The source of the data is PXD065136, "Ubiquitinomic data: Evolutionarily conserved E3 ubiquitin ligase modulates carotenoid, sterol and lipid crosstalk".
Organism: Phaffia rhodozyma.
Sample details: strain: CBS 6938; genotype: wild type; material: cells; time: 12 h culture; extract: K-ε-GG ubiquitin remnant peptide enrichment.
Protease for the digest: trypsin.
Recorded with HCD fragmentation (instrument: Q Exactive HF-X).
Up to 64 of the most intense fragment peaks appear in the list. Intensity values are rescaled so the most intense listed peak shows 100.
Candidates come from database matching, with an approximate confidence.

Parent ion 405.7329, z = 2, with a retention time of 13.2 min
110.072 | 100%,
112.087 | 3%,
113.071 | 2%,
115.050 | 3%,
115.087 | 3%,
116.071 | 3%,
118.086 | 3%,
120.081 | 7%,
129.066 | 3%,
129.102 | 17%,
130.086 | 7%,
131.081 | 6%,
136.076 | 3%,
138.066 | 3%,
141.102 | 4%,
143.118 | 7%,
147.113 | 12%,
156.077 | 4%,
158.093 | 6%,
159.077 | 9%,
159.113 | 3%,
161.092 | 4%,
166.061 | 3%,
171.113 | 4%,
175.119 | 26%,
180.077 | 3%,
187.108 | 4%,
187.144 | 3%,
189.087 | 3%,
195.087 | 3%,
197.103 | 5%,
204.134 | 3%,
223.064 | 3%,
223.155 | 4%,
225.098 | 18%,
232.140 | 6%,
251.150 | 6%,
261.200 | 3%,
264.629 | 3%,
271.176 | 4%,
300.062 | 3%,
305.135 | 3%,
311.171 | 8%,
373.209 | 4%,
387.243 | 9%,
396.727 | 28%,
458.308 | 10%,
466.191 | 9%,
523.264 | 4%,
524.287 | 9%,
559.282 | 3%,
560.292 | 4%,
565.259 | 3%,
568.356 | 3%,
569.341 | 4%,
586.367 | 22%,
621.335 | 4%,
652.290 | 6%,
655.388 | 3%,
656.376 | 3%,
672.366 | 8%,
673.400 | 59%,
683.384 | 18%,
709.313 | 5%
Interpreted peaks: 110.07 imm(H); 112.09 imm(R-NH3); 143.12 int(GL-CO); 158.09 y1-NH3; 171.11 int(GL); 175.12 y1; 197.10 a2; 225.10 b2; 271.18 y2-NH3; 396.73 parent-H2O(2+); 458.31 y4; 523.26 b5; 569.34 y5-NH3; 586.37 y5; 655.39 y6-H2O; 656.38 y6-NH3; 673.40 y6
Sequence: HSQGLLR
Chance of being right: 99%
Matched intensity: 56%
Backbone bonds with an ion: 5 of 6
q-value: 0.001
Protein match: DNA primase (A0A0F7SXH1)
Position in protein: 419-425
Taxon: Phaffia rhodozyma
Observed mass: 809.451 Da
Order not shown by the fragments: G4-L5